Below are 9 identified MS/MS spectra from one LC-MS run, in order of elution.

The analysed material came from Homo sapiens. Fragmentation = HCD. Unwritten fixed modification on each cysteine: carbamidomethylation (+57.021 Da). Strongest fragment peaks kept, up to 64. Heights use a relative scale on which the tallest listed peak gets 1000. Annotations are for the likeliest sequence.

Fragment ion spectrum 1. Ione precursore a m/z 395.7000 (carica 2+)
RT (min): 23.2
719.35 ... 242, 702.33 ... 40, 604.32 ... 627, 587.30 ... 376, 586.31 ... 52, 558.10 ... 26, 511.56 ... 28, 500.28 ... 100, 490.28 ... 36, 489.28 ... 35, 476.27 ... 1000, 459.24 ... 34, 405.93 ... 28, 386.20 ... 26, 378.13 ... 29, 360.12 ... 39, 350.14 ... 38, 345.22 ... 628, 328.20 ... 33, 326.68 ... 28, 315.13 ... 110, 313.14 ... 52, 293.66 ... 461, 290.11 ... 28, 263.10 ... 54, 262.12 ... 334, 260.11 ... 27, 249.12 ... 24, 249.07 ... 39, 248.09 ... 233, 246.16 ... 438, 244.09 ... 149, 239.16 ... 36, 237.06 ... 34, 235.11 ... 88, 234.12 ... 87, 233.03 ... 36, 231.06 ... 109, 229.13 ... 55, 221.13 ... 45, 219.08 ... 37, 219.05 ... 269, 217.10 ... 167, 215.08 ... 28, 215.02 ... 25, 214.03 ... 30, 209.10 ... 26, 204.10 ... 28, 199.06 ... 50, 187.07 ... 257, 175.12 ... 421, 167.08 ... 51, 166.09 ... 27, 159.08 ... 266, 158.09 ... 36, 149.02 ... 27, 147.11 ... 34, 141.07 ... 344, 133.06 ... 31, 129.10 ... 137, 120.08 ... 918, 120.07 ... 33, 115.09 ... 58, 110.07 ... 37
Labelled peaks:
m/z 158.09: y1-NH3+
m/z 159.08: a2+
m/z 175.12: y1+
m/z 187.07: b2+
m/z 229.13: y2-NH3+
m/z 244.09: internal DQ
m/z 246.16: y2+
m/z 260.11: internal QM
m/z 315.13: b3+
m/z 328.20: y3-NH3+
m/z 345.22: y3+
m/z 459.24: y4-NH3+
m/z 476.27: y4+
m/z 587.30: y5-NH3+
m/z 604.32: y5+
m/z 702.33: y6-NH3+
m/z 719.35: y6+
Peptide matches:
1. ADQMVAR: fairly high, 90%
Molecular formula: C31H55N11O11S
Calculated mass: 789.3803 Da
Bond coverage: 6 of 6

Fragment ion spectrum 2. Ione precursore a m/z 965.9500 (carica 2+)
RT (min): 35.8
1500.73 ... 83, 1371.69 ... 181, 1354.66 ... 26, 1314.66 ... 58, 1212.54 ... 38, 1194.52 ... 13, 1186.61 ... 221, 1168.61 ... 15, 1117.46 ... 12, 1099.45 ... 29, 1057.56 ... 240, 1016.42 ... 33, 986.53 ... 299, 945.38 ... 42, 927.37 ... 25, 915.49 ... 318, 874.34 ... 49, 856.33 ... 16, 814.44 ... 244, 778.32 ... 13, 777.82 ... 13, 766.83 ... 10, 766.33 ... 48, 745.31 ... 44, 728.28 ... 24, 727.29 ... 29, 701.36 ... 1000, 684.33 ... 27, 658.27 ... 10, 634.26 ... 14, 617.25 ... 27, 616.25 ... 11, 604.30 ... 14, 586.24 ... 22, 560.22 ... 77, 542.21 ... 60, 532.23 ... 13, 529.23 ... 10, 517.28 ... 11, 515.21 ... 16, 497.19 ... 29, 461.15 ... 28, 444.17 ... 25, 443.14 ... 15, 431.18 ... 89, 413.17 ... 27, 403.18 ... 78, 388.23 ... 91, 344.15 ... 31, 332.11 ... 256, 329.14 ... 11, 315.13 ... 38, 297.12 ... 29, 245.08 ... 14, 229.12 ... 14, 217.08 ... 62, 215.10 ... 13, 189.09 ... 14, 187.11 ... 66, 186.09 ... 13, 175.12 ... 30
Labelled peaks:
m/z 175.12: y1+
m/z 186.09: internal GQ
m/z 187.11: internal DV-CO
m/z 189.09: a2+
m/z 215.10: internal DV
m/z 217.08: b2+
m/z 229.12: internal VE
m/z 245.08: internal ED
m/z 297.12: internal EGQ-H2O
m/z 315.13: internal EGQ
m/z 329.14: internal QEA
m/z 332.11: b3+
m/z 344.15: internal EDV
m/z 388.23: y4+
m/z 403.18: a4+
m/z 413.17: b4-H2O+
m/z 431.18: b4+
m/z 444.17: internal EGQE
m/z 517.28: y5+
m/z 532.23: a5+
m/z 542.21: b5-H2O+
m/z 560.22: b5+
m/z 604.30: y6+
m/z 617.25: b6+
m/z 684.33: y7-NH3+
m/z 701.36: y7+
m/z 727.29: b7-H2O+
m/z 728.28: b7-NH3+
m/z 814.44: y8+
m/z 856.33: b8-H2O+
m/z 874.34: b8+
m/z 915.49: y9+
m/z 927.37: b9-H2O+
m/z 945.38: b9+
m/z 986.53: y10+
m/z 1016.42: b10+
m/z 1057.56: y11+
m/z 1099.45: b11-H2O+
m/z 1117.46: b11+
m/z 1168.61: y12-H2O+
m/z 1186.61: y12+
m/z 1212.54: b12-H2O+
m/z 1314.66: y13+
m/z 1354.66: y14-NH3+
m/z 1371.69: y14+
m/z 1500.73: y15+
Peptide matches:
1. SEDVEGQEAATLPSEGGVR: high, 99%
Molecular formula: C78H127N23O34
Calculated mass: 1929.8916 Da
Bond coverage: 15 of 18

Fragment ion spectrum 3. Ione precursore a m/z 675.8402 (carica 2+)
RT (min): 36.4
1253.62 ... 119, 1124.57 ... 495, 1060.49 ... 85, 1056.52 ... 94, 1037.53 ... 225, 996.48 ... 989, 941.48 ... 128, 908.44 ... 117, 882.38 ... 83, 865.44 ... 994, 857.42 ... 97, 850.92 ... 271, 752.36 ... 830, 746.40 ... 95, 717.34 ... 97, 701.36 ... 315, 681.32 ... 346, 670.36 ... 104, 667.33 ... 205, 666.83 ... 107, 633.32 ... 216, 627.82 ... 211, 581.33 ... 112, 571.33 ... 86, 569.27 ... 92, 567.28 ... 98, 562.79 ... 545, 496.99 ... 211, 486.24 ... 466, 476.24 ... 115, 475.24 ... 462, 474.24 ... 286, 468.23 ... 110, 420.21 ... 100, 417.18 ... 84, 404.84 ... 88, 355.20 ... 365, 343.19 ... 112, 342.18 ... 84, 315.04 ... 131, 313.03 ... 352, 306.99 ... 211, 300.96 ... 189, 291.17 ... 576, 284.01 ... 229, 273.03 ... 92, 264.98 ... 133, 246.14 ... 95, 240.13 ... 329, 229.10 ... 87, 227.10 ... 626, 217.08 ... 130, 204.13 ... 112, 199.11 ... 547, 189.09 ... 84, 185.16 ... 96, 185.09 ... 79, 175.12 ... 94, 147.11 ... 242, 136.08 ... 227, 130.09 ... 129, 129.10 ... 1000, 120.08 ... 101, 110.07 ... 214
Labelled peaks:
m/z 120.08: imm F
m/z 129.10: y1-H2O+
m/z 130.09: y1-NH3+
m/z 147.11: y1+
m/z 189.09: internal ES-CO
m/z 199.11: a2+
m/z 204.13: y2+
m/z 217.08: internal ES
m/z 227.10: b2+
m/z 291.17: y3+
m/z 355.20: b3+
m/z 420.21: y4+
m/z 468.23: b4-H2O+
m/z 486.24: b4+
m/z 562.79: y10++
m/z 567.28: y5+
m/z 666.83: precursor-H2O++
m/z 667.33: precursor-NH3++
m/z 670.36: b6+
m/z 681.32: y6+
m/z 752.36: y7+
m/z 865.44: y8+
m/z 996.48: y9+
m/z 1124.57: y10+
m/z 1253.62: y11+
Peptide matches:
1. PEKMLANFESGK: high, 99%
Molecular formula: C59H95N15O19S
Calculated mass: 1349.6649 Da
Bond coverage: 11 of 11

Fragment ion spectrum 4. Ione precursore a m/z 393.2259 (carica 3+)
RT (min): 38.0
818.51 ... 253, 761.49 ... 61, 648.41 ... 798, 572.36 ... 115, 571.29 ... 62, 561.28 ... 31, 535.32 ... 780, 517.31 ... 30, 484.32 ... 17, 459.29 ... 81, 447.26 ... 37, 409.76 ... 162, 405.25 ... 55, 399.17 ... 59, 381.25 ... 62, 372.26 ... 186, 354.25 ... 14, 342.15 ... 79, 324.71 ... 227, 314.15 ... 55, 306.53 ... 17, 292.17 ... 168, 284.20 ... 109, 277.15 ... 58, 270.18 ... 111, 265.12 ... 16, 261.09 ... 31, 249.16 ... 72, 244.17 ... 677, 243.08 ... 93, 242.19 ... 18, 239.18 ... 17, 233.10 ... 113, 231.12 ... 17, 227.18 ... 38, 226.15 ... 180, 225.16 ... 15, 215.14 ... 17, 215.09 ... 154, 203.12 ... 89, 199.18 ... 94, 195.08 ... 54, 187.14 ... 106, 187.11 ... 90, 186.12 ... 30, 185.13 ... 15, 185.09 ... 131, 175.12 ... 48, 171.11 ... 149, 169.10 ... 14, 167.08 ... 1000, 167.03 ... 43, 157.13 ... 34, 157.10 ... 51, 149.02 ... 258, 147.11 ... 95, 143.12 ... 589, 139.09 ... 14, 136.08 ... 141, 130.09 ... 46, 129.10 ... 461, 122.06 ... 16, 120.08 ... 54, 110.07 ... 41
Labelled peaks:
m/z 129.10: y1-H2O+
m/z 130.09: y1-NH3+
m/z 136.08: imm Y
m/z 143.12: internal GI-CO
m/z 147.11: y1+
m/z 157.10: internal VG
m/z 171.11: internal GI
m/z 199.18: internal II-CO
m/z 203.12: internal MV-CO
m/z 226.15: y2-H2O+
m/z 227.18: internal II
m/z 231.12: internal MV
m/z 233.10: a2+
m/z 243.08: b2-H2O+
m/z 244.17: y2+
m/z 249.16: internal IY-CO
m/z 261.09: b2+
m/z 270.18: internal VGI
m/z 277.15: internal IY
m/z 284.20: internal GII
m/z 292.17: internal YK
m/z 306.53: y8+++
m/z 324.71: y5++
m/z 342.15: b3-H2O+
m/z 354.25: y3-H2O+
m/z 372.26: y3+
m/z 381.25: y6++
m/z 399.17: b4-H2O+
m/z 405.25: internal IYK
m/z 409.76: y7++
m/z 447.26: internal GIIY
m/z 459.29: y8++
m/z 517.31: y4-H2O+
m/z 535.32: y4+
m/z 648.41: y5+
m/z 761.49: y6+
m/z 818.51: y7+
Peptide matches:
1. EMVGIIYKPK: high, 99%
Molecular formula: C55H92N12O14S
Calculated mass: 1176.6577 Da
Bond coverage: 8 of 9

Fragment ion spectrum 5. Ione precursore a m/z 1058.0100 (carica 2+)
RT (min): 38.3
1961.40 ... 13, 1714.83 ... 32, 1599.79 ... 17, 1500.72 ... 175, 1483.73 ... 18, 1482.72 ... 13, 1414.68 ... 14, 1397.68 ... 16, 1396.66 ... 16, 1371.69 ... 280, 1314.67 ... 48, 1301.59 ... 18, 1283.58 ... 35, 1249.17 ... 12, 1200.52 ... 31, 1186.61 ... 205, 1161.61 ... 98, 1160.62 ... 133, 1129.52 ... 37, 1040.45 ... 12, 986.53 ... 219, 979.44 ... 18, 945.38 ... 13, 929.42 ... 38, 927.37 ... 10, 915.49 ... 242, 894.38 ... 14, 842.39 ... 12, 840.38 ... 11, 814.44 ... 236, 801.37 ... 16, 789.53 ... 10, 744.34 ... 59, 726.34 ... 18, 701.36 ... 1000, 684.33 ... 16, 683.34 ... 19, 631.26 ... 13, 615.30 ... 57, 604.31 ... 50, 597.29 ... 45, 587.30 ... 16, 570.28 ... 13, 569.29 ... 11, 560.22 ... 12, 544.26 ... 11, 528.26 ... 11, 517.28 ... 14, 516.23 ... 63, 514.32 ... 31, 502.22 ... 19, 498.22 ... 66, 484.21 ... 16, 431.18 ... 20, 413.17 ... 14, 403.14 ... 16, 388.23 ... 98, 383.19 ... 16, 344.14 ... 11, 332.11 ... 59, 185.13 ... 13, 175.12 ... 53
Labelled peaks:
m/z 175.12: y1+
m/z 185.13: b2+
m/z 332.11: internal SED
m/z 344.14: internal EDV
m/z 383.19: b4-H2O+
m/z 388.23: y4+
m/z 403.14: internal ASED
m/z 431.18: internal SEDV
m/z 498.22: b5-H2O+
m/z 516.23: b5+
m/z 517.28: y5+
m/z 587.30: a6+
m/z 597.29: b6-H2O+
m/z 604.31: y6+
m/z 615.30: b6+
m/z 683.34: y7-H2O+
m/z 684.33: y7-NH3+
m/z 701.36: y7+
m/z 726.34: b7-H2O+
m/z 744.34: b7+
m/z 801.37: b8+
m/z 814.44: y8+
m/z 915.49: y9+
m/z 929.42: b9+
m/z 986.53: y10+
m/z 1040.45: b10-H2O+
m/z 1129.52: b11+
m/z 1186.61: y12+
m/z 1200.52: b12+
m/z 1283.58: b13-H2O+
m/z 1301.59: b13+
m/z 1314.67: y13+
m/z 1371.69: y14+
m/z 1396.66: b14-H2O+
m/z 1414.68: b14+
m/z 1482.72: y15-H2O+
m/z 1483.73: y15-H2O+ isotope
m/z 1500.72: y15+
m/z 1599.79: y16+
m/z 1714.83: y17+
Peptide matches:
1. LASEDVEGQEAATLPSEGGVR: high, 99%
Molecular formula: C87H143N25O36
Calculated mass: 2114.0128 Da
Bond coverage: 15 of 20

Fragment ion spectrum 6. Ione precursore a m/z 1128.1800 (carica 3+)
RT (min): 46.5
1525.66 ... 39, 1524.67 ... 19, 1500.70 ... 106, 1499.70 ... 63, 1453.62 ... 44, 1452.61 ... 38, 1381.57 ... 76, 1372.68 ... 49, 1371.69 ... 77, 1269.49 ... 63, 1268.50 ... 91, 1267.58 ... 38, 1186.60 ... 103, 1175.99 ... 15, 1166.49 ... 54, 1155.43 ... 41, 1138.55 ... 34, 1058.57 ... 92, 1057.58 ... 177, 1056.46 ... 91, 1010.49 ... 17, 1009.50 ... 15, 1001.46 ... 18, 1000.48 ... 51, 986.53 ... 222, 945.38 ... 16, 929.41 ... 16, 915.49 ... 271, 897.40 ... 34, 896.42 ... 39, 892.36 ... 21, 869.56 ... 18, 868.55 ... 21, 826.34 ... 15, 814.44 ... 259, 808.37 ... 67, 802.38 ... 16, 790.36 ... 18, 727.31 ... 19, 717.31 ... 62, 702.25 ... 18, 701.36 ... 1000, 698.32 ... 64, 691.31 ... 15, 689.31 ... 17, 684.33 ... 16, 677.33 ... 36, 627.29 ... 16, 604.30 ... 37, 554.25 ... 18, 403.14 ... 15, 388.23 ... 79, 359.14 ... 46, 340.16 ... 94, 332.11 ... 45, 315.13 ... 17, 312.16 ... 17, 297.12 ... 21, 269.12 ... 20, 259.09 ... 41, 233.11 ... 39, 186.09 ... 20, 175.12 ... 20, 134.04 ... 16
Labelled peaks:
m/z 175.12: y1+
m/z 186.09: internal GQ
m/z 297.12: internal EGQ-H2O
m/z 315.13: internal EGQ
m/z 332.11: internal SED
m/z 388.23: y4+
m/z 403.14: internal ASED
m/z 604.30: y6+
m/z 684.33: y7-NH3+
m/z 701.36: y7+
m/z 814.44: y8+
m/z 826.34: b16-NH3++
m/z 892.36: b17++
m/z 915.49: y9+
m/z 986.53: y10+
m/z 1001.46: y20++
m/z 1186.60: y12+
m/z 1268.50: b12+
m/z 1371.69: y14+
m/z 1381.57: b13+
m/z 1452.61: b14+
m/z 1453.62: b14+ isotope
Peptide matches:
1. DDDDGGSSKYDILASEDVEGQEAATLPSEGGVR: fairly high, 90%
Molecular formula: C138H216N38O61
Calculated mass: 3381.4968 Da
Bond coverage: 13 of 32

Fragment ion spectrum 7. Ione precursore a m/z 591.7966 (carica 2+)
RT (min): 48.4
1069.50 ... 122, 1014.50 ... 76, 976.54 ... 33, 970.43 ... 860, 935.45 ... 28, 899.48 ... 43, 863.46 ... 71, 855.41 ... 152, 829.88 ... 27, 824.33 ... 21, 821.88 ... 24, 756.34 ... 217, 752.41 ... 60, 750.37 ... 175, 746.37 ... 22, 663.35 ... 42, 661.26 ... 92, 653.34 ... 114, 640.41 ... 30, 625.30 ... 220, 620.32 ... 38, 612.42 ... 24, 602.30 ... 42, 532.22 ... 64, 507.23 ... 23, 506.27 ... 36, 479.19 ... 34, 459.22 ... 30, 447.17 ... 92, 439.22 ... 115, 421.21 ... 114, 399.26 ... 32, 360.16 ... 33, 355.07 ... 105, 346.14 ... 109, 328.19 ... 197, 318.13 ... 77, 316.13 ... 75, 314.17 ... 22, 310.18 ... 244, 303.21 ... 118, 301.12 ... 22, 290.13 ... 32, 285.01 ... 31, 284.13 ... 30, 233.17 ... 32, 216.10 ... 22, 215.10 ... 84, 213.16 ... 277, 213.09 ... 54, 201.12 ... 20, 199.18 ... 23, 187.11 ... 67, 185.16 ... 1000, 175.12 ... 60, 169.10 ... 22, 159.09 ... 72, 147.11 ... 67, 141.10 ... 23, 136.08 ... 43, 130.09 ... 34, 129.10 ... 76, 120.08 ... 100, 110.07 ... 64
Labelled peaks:
m/z 129.10: y1-H2O+
m/z 130.09: y1-NH3+
m/z 136.08: imm Y
m/z 147.11: y1+
m/z 159.09: imm W
m/z 185.16: a2+
m/z 187.11: internal VD-CO
m/z 213.16: b2+
m/z 215.10: internal VD
m/z 290.13: internal MW-CO
m/z 310.18: y2+
m/z 314.17: internal VDV
m/z 316.13: internal WE
m/z 318.13: internal MW
m/z 328.19: b3+
m/z 346.14: internal DVM
m/z 421.21: y3-H2O+
m/z 439.22: y3+
m/z 447.17: internal MWE
m/z 479.19: internal WEY
m/z 532.22: internal DVMW
m/z 625.30: y4+
m/z 756.34: y5+
m/z 855.41: y6+
m/z 970.43: y7+
m/z 1069.50: y8+
Peptide matches:
1. LVDVMWEYK: high, 99%
Molecular formula: C56H83N11O15S
Calculated mass: 1181.5791 Da
Bond coverage: 8 of 8

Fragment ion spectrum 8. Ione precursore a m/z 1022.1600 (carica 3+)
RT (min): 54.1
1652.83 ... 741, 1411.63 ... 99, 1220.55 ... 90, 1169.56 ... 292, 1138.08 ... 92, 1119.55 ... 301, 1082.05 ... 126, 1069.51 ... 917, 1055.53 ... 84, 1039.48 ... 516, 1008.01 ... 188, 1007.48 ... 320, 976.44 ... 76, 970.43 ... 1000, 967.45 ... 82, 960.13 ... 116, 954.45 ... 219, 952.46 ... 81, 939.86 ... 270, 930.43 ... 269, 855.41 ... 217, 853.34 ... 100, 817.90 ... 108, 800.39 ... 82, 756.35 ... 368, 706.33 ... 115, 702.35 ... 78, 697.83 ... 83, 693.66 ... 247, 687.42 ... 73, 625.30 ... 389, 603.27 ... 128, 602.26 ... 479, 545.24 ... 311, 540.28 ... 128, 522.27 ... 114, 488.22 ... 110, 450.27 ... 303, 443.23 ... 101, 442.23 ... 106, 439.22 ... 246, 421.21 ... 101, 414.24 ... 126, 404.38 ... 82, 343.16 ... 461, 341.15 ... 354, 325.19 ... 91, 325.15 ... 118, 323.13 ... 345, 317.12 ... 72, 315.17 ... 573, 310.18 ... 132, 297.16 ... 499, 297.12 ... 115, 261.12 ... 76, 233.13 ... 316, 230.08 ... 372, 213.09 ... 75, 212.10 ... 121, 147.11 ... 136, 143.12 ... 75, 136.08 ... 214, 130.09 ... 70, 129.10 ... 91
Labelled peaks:
m/z 129.10: y1-H2O+
m/z 130.09: y1-NH3+
m/z 136.08: imm Y
m/z 147.11: y1+
m/z 230.08: internal GDG
m/z 310.18: y2+
m/z 343.16: internal GDGL
m/z 421.21: y3-H2O+
m/z 439.22: y3+
m/z 625.30: y4+
m/z 706.33: y12++
m/z 756.35: y5+
m/z 855.41: y6+
m/z 970.43: y7+
m/z 1069.51: y8+
Peptide matches:
1. LETPTPTQRGEAESRGDGLVDVMWEYK: fairly high, 90%
Molecular formula: C132H206N36O46S
Calculated mass: 3063.4608 Da
Bond coverage: 9 of 26

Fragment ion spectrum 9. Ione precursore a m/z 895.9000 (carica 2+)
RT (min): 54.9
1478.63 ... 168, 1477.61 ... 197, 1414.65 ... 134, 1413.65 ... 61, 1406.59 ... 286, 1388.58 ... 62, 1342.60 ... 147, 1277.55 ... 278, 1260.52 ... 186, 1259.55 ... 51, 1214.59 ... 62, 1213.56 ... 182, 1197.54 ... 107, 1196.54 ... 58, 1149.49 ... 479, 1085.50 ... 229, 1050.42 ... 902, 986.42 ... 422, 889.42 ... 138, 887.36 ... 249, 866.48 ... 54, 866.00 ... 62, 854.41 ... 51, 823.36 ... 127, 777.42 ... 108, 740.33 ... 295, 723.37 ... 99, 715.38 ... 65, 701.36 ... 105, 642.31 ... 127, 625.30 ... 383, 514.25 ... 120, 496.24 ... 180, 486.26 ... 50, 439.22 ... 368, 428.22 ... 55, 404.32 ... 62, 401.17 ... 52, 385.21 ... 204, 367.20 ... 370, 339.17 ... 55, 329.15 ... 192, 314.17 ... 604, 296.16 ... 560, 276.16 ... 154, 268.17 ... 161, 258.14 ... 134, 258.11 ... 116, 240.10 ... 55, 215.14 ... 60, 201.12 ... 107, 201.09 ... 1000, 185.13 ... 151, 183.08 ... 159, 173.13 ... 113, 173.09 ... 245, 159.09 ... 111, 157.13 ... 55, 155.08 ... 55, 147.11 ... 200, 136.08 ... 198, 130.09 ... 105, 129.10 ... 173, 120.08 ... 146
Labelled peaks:
m/z 129.10: y1-H2O+
m/z 130.09: y1-NH3+
m/z 136.08: imm Y
m/z 147.11: y1+
m/z 157.13: internal AL-CO
m/z 159.09: imm W
m/z 173.09: a2+
m/z 183.08: b2-H2O+
m/z 185.13: internal AL
m/z 201.09: b2+
m/z 240.10: internal EQ-H2O
m/z 258.11: internal EQ
m/z 258.14: y2-H2O+
m/z 276.16: y2+
m/z 296.16: b3-H2O+
m/z 314.17: b3+
m/z 329.15: internal AEQ
m/z 367.20: b4-H2O+
m/z 385.21: b4+
m/z 428.22: internal AEQV
m/z 439.22: y3+
m/z 486.26: a5+
m/z 496.24: b5-H2O+
m/z 514.25: b5+
m/z 625.30: y4+
m/z 642.31: b6+
m/z 723.37: b7-H2O+
m/z 740.33: y5+
m/z 823.36: y6-CH4SO+
m/z 887.36: y6+
m/z 986.42: y7-CH4SO+
m/z 1050.42: y7+
m/z 1085.50: y8-CH4SO+
m/z 1149.49: y8+
m/z 1259.55: y9-H2O+
m/z 1260.52: y9-NH3+
m/z 1277.55: y9+
m/z 1342.60: y10-CH4SO+
m/z 1388.58: y10-H2O+
m/z 1406.59: y10+
Peptide matches:
1. EALAEQVYM(ox)DWYEK: high, 99%
Molecular formula: C81H115N17O27S
Calculated mass: 1789.7869 Da
Bond coverage: 12 of 13